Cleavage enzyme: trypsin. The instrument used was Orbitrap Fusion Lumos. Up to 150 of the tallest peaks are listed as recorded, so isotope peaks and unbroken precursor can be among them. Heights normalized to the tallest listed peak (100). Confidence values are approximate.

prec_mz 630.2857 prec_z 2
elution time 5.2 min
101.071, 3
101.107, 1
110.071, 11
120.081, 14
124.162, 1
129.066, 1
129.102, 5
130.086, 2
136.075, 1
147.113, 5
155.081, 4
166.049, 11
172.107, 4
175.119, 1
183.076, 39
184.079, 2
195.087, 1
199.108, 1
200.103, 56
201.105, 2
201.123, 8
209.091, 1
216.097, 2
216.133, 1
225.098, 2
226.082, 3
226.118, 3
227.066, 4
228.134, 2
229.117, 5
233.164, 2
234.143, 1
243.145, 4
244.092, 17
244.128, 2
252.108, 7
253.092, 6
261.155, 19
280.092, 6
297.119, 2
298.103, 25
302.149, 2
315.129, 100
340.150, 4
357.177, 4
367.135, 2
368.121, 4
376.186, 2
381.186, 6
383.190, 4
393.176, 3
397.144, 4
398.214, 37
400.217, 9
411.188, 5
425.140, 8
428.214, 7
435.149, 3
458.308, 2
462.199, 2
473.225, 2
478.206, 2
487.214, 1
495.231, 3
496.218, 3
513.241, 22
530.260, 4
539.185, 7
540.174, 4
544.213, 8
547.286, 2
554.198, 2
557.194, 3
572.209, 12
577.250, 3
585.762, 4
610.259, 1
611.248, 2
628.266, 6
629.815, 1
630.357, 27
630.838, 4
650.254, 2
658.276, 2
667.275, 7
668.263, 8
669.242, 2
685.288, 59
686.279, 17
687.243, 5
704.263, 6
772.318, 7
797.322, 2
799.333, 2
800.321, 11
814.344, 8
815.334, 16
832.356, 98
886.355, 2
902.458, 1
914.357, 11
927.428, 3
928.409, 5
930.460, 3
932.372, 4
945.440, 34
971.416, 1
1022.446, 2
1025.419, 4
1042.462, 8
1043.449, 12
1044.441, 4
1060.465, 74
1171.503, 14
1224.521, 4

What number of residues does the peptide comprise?
11 residues.

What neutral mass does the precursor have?
Evaluating 2 × (m/z − 1.00728) gives 1258.557 Da.

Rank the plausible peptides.
1. AQDLFGDDHNK (confidence 0.99)

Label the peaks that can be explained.
147.113 -> y1+ +K | 261.155 -> y2+ +N | 398.214 -> y3+ +H | 513.241 -> y4+ +D | 628.266 -> y5+ +D | 685.288 -> y6+ +G | 832.356 -> y7+ +F | 945.440 -> y8+ +L | 473.225 -> y8++ | 1060.465 -> y9+ +D | 200.103 -> b2+ +AQ | 315.129 -> b3+ +D | 428.214 -> b4+ +L | 129.102 -> y1-H2O+ | 130.086 -> y1-NH3+ | 243.145 -> y2-H2O+ | 244.128 -> y2-NH3+ | 381.186 -> y3-NH3+ | 495.231 -> y4-H2O+ | 496.218 -> y4-NH3+ | 610.259 -> y5-H2O+ | 667.275 -> y6-H2O+ | 668.263 -> y6-NH3+ | 814.344 -> y7-H2O+ | 815.334 -> y7-NH3+ | 927.428 -> y8-H2O+ | 928.409 -> y8-NH3+ | 1042.462 -> y9-H2O+ | 1043.449 -> y9-NH3+ | 1171.503 -> y10-NH3+ | 585.762 -> y10-H2O++ | 183.076 -> b2-NH3+ | 297.119 -> b3-H2O+ | 298.103 -> b3-NH3+ | 411.188 -> b4-NH3+ | 172.107 -> a2+ | 400.217 -> a4+ | 201.123 -> int. DL-CO | 216.097 -> int. QD-CO | 225.098 -> int. DH-CO | 229.117 -> int. DL | 244.092 -> int. QD | 252.108 -> int. HN | 253.092 -> int. DH | 357.177 -> int. QDL | 367.135 -> int. DHN | 368.121 -> int. DDH | 376.186 -> int. DLF | 425.140 -> int. GDDH | 435.149 -> int. FGDD | 101.071 -> Imm-Q | 101.107 -> Imm-K | 110.071 -> Imm-H | 120.081 -> Imm-F | 184.079 -> b2-NH3+ 13C | 201.105 -> b2+ 13C